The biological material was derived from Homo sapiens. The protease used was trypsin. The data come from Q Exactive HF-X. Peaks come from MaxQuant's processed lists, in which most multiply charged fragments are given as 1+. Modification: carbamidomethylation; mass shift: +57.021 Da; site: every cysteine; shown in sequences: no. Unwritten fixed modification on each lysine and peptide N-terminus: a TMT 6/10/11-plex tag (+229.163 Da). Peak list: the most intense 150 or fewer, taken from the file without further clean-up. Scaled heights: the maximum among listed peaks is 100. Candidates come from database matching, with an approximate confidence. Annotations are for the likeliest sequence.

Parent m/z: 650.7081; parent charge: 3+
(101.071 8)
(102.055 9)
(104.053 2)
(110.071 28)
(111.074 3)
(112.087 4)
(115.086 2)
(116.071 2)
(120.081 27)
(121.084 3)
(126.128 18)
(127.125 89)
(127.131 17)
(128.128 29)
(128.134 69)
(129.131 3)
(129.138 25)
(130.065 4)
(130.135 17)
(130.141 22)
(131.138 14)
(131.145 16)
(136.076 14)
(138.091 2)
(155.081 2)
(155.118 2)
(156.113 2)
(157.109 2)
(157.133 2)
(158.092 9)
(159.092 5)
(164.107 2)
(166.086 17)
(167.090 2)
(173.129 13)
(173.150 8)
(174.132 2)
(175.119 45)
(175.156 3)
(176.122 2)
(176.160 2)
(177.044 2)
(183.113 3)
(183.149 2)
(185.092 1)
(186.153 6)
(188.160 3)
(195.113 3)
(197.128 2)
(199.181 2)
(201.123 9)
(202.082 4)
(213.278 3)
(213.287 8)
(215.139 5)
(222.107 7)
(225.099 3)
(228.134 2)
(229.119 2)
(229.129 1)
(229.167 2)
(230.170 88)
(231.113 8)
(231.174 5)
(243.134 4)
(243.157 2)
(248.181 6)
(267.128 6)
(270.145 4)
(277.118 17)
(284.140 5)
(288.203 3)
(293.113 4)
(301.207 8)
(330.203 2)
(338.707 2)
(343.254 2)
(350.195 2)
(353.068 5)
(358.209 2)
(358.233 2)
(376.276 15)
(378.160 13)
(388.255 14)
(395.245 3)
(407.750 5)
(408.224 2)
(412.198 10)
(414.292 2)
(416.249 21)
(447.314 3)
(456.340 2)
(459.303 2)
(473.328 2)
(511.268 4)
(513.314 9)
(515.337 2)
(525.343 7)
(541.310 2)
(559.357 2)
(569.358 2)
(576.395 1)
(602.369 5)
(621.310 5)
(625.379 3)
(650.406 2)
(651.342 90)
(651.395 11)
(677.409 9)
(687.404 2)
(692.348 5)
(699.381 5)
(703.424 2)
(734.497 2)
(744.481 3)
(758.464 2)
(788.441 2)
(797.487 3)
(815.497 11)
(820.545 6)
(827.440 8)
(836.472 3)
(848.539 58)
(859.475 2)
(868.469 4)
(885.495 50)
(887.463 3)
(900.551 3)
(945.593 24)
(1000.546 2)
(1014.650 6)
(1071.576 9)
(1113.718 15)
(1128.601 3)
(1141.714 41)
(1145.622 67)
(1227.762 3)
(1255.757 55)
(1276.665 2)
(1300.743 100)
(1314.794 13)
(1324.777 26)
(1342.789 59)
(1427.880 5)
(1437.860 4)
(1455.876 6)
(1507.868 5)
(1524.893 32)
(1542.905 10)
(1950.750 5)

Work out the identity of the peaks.
166.086: y1
734.497: b2
848.539: b3
945.593: b4
1141.714: b6
1255.757: b7
1342.789: b8
1455.876: b9
1542.905: b10
277.118: y2-H2O
513.314: b5-NH3++
1324.777: b8-H2O
1437.860: b9-H2O
1524.893: b10-H2O
820.545: a3
1113.718: a6
1227.762: a7
1314.794: a8
1427.880: a9
408.224: int(NPPV)
569.358: int(KNP)
102.055: imm E
120.081: imm F
230.170: cleaved tag
126.128: tag reporter
127.125: tag reporter
127.131: tag reporter
128.128: tag reporter
128.134: tag reporter
129.131: tag reporter
129.138: tag reporter
130.135: tag reporter
130.141: tag reporter
131.138: tag reporter
131.145: tag reporter
121.084: imm F isotope
167.090: y1 isotope
231.174: cleaved tag isotope

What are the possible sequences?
{"FKNPPVNSLSLEF": "99%"}

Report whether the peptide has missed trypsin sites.
n = 1; after K2.

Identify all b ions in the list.
b2, b3, b4, b6, b7, b8, b9 and b10.